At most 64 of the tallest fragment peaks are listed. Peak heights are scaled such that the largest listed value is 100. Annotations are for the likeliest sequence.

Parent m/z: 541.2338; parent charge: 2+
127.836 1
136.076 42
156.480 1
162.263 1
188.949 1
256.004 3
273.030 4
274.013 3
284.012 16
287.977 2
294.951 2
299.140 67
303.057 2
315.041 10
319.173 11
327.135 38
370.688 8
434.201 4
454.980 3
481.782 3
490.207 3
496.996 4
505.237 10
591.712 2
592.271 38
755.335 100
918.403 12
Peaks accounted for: 136.08 immonium Y; 299.14 a2; 319.17 y3; 327.14 b2; 434.20 y4; 505.24 y5; 592.27 y6; 755.34 y7; 918.40 y8
Peptide call: YYYSADGSR (prob. 99%)
Modifications: none
Calculated mass: 1080.4512 Da
Cleavages seen: 6 of 8
Organism: Homo sapiens
Residues whose order the peaks leave open: G7-R9

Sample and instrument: Organism: Homo sapiens. Method used for fragmentation: HCD.